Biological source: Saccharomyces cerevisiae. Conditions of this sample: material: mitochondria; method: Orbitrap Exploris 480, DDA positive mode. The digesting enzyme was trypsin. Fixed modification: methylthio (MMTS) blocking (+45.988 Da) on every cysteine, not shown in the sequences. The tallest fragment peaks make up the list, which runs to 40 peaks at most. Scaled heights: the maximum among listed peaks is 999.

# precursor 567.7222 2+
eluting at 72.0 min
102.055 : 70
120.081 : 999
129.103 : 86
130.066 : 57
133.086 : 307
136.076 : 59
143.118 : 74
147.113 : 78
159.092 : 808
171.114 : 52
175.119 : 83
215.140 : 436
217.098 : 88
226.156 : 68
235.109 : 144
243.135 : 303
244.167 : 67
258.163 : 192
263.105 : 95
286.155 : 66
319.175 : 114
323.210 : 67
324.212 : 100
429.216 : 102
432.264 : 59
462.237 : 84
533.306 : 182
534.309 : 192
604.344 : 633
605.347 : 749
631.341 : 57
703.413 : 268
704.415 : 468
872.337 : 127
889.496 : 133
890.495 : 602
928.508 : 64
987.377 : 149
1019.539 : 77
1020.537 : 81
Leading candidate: FDCNFWEK
Posterior probability: 0.99
PTMs: only the fixed ones; Chemical formula: C52H67N11O14S2; Mass error: -1.0 ppm; Source protein: Mitochondrial FAD-linked sulfhydryl oxidase ERV1 (ERV1, P27882); Position in protein: 174-181; Species: Saccharomyces cerevisiae; Precursor neutral mass: 1133.430 Da; Residues whose order the peaks leave open: C3-F5, W6-E7
Annotated peaks:
102.055 : 70 "immonium E"
120.081 : 999 "immonium F"
129.103 : 86 "y1-H2O"
130.066 : 57 "n/a"
133.086 : 307 "n/a"
136.076 : 59 "n/a"
143.118 : 74 "n/a"
147.113 : 78 "y1"
159.092 : 808 "immonium W"
171.114 : 52 "n/a"
175.119 : 83 "n/a"
215.140 : 436 "n/a"
217.098 : 88 "n/a"
226.156 : 68 "n/a"
235.109 : 144 "a2"
243.135 : 303 "n/a"
244.167 : 67 "n/a"
258.163 : 192 "n/a"
263.105 : 95 "b2"
286.155 : 66 "n/a"
319.175 : 114 "n/a"
323.210 : 67 "n/a"
324.212 : 100 "n/a"
429.216 : 102 "n/a"
432.264 : 59 "n/a"
462.237 : 84 "y3"
533.306 : 182 "n/a"
534.309 : 192 "n/a"
604.344 : 633 "n/a"
605.347 : 749 "n/a"
631.341 : 57 "n/a"
703.413 : 268 "n/a"
704.415 : 468 "n/a"
872.337 : 127 "y6"
889.496 : 133 "n/a"
890.495 : 602 "n/a"
928.508 : 64 "n/a"
987.377 : 149 "y7"
1019.539 : 77 "n/a"
1020.537 : 81 "n/a"